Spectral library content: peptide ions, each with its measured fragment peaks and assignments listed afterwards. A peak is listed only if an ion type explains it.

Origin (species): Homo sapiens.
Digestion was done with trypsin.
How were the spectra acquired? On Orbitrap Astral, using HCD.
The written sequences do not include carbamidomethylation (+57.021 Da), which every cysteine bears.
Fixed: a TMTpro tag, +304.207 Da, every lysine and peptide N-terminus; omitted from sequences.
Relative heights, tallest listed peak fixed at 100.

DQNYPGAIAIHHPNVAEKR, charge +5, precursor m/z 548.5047
110.071 / 19 immonium H | 136.076 / 100 immonium Y | 155.081 / 11 internal PG | 175.118 / 4 y1 | 226.118 / 23 internal PGA
242.150 / 3 internal GAI | 247.129 / 4 internal HH-CO | 275.125 / 13 internal HH | 304.215 / 7 y2++ | 313.187 / 4 internal GAIA
322.187 / 6 internal AIH | 339.201 / 9 internal PGAI | 410.238 / 15 internal PGAIA | 420.240 / 22 b1 | 459.245 / 3 internal AIHH
464.596 / 4 y9+++ | 464.931 / 5 y9+++ M+1 | 523.321 / 5 internal PGAIAI | 525.971 / 6 y11+++ | 559.335 / 43 y7++
587.342 / 3 y13+++ | 606.350 / 9 y14+++ | 618.860 / 4 y8-H2O++ | 627.863 / 24 y8++ | 634.347 / 7 a3
638.703 / 21 y15+++ | 662.342 / 75 b3 | 696.393 / 21 y9++ | 752.937 / 9 y10++ | 788.453 / 15 y11++
825.402 / 8 b4 | 880.515 / 4 y13++ | 1117.661 / 21 y7 | 1254.723 / 3 y8
Probability correct: 99%